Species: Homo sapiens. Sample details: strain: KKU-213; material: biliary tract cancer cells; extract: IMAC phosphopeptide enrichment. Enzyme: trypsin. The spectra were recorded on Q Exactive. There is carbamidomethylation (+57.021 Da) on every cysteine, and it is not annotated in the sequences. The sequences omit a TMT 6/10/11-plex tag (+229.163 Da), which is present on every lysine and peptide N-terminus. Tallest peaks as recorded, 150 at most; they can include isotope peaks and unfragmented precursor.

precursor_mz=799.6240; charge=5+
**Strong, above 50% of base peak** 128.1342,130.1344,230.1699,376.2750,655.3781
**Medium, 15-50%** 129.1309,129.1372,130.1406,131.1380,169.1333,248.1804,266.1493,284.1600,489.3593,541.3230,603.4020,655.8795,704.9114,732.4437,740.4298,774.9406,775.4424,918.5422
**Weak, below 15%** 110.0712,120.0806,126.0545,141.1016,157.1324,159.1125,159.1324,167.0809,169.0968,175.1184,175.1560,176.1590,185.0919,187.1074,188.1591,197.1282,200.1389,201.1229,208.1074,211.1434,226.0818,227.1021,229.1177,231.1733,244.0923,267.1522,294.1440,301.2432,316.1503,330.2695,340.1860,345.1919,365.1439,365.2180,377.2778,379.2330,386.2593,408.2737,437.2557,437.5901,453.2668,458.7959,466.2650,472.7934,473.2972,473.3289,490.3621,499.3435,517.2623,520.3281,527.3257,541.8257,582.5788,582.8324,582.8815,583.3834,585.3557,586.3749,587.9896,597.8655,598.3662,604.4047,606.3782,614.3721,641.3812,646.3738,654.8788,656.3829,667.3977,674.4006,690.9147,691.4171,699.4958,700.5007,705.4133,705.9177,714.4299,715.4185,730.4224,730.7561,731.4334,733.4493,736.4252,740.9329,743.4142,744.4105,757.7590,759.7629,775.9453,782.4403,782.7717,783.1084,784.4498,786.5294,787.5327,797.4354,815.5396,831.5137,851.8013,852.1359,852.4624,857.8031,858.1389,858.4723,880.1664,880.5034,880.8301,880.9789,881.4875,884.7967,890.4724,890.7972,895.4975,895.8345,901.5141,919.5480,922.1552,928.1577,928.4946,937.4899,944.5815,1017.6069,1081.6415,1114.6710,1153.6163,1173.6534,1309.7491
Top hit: VKEEHLDVAS[Phospho]PDKASS[Phospho]PELPVSVENIK
Match confidence: moderate
Could also be: VKEEHLDVAS[Phospho]PDKAS[Phospho]SPELPVSVENIK (very low)
Protein match: Lethal(3)malignant brain tumor-like protein 2 (L3MBTL2, Q969R5)
Taxon: Homo sapiens
Measured neutral mass: 3993.084 Da
Peak identities for the first candidate:
376.2750	y1+
489.3593	y2+
603.4020	y3+
732.4437	y4+
831.5137	y5+
918.5422	y6+
1017.6069	y7+
1114.6710	y8+
614.3721	y9++
815.5396	b3+
408.2737	b3++
944.5815	b4+
472.7934	b4++
1081.6415	b5+
541.3230	b5++
597.8655	b6++
1309.7491	b7+
655.3781	b7++
437.2557	b7+++
704.9114	b8++
740.4298	b9++
586.3749	y3-NH3+
714.4299	y4-H2O+
715.4185	y4-NH3+
901.5141	y6-NH3+
646.3738	b7-H2O++
774.9406	b10-H3PO4++
880.9789	b12-H3PO4++
301.2432	a1+
159.1125	int VS-CO
169.0968	int VS-H2O
169.1333	int PV-CO
187.1074	int VS
197.1282	int PV
201.1229	int LD-CO
211.1434	int LP
226.0818	int EN-H2O
227.1021	int PE
229.1177	int LD
244.0923	int EN
266.1493	int PVS-H2O
284.1600	int PVS
316.1503	int SVE
340.1860	int PEL
641.3812	int PDKA
110.0712	immonium H
230.1699	tag ion
128.1342	reporter
129.1309	reporter
129.1372	reporter
130.1344	reporter
130.1406	reporter
131.1380	reporter
231.1733	tag ion 13C
267.1522	int PVS-H2O 13C
377.2778	y1+ 13C
437.5901	b7+++ 13C
473.2972	b4++ 13C
490.3621	y2+ 13C
541.8257	b5++ 13C
598.3662	b6++ 13C
604.4047	y3+ 13C
655.8795	b7++ 13C
656.3829	b7++ 13C2
705.4133	b8++ 13C
705.9177	b8++ 13C2
733.4493	y4+ 13C
740.9329	b9++ 13C
775.4424	b10-H3PO4++ 13C
775.9453	b10-H3PO4++ 13C2
881.4875	b12-H3PO4++ 13C
919.5480	y6+ 13C